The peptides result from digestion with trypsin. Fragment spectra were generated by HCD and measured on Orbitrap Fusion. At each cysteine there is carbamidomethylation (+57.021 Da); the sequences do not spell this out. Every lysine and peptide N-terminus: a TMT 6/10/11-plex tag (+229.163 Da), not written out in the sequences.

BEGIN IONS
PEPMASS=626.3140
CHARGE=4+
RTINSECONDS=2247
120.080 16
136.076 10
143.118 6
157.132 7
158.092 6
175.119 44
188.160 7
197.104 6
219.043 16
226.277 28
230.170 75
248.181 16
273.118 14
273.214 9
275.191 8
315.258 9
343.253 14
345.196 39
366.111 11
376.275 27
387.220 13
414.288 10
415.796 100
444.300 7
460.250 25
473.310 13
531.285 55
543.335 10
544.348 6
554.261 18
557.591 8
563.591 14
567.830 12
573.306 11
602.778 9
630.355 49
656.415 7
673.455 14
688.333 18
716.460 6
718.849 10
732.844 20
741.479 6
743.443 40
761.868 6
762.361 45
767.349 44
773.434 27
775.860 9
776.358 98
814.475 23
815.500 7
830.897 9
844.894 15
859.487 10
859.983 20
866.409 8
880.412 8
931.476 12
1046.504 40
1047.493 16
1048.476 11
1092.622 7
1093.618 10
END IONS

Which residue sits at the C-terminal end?
Arginine (R)

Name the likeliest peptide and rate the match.
N(+0.98)IDDGTSDRPYSHALVAGIDR
Estimated confidence: near certain

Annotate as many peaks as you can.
[(776.36, "b12(2+)"), (230.17, "intact tag"), (531.29, "y5"), (630.36, "y6"), (175.12, "y1"), (767.35, "b12-H2O(2+)"), (743.44, "y7"), (345.20, "b1"), (460.25, "y4"), (814.48, "y8"), (732.84, "b11(2+)"), (688.33, "b4"), (844.89, "b13(2+)"), (563.59, "b13(3+)"), (273.12, "y2-NH3"), (573.31, "b3"), (136.08, "imm Y"), (602.78, "b9(2+)"), (880.41, "b14(2+)"), (158.09, "y1-NH3")]